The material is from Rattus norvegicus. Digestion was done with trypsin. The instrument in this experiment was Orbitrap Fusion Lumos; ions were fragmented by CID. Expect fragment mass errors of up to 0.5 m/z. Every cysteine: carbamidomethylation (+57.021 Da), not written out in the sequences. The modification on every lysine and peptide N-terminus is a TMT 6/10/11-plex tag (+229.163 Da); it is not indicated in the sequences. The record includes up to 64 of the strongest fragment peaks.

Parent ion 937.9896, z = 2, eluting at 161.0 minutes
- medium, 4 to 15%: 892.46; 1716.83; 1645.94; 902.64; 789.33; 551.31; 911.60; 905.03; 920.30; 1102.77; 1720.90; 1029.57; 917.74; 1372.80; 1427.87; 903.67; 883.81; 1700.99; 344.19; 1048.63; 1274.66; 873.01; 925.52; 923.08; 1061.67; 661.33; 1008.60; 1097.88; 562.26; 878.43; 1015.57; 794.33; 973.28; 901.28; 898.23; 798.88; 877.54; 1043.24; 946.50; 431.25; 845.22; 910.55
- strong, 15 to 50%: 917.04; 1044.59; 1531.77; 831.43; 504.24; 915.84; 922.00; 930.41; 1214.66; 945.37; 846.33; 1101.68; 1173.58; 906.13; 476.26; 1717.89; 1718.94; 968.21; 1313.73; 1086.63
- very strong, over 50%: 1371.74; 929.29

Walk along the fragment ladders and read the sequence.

With m/z 937.9896 and charge 2+, the precursor has a neutral mass of 1873.965 Da.

y fragments, read from the C-terminus, starting with one water and one proton (19.018):
y ion 562.26: +543.24 = a gap that could be K(+229.16) + W
y ion 661.33: +99.07 = V
y ion 831.43: +170.10 = a gap that could be A + V, or G + L/I
y ion 1029.57: +198.14 = a gap that could be P + T, or V + V
y ion 1086.63: +57.06 = G
y ion 1173.58: +86.95 = S
y ion 1274.66: +101.08 = T
y ion 1371.74: +97.08 = P
y ion 1531.77: +160.03 = C(+57.02)
Step from the last y ion to MH+: 343.20 = N with the terminal +229.16

b ions, from the N-terminus, starting at a proton (1.007):
b1 344.19: +343.18 = N with the terminal +229.16
b2 504.24: +160.05 = C(+57.02)
b ion 789.33: +285.09 = a gap that could be E + R, or V + W
b ion 846.33: +57.00 = G
b ion 945.37: +99.04 = V
b ion 1044.59: +99.22 = V
b ion 1101.68: +57.09 = G
b ion 1214.66: +112.98 = L/I
b ion 1313.73: +99.07 = V
b ion 1427.87: +114.14 = N
b ion 1700.99: +273.12 = a gap that could be C(+57.02) + L/I, or S + W
Difference between MH+ less water and the last b ion: 155.97 = R

Reading, N- to C-terminus: NCPTSGVVGLVN<gap 273.12>R (unresolved stretches are given as masses). Read L as L or I.

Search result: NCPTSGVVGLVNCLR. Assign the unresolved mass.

The gap of 273.12 is C[Carbamidomethyl]L, calculated 273.115.
The peptide's calculated mass is 1873.971 Da.

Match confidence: 0.99
Peak labels: 562.26 y4 | 661.33 y5 | 831.43 y7 | 1029.57 y9 | 1086.63 y10 | 1173.58 y11 | 1274.66 y12 | 1371.74 y13 | 1531.77 y14 | 344.19 b1 | 504.24 b2 | 789.33 b5 | 846.33 b6 | 945.37 b7 | 1044.59 b8 | 1101.68 b9 | 1214.66 b10 | 1313.73 b11 | 1427.87 b12 | 1700.99 b14 | 431.25 y3-NH3 | 476.26 a2 | 929.29 precursor-H2O++ | 946.50 b7 isotope | 1102.77 b9 isotope | 1372.80 y13 isotope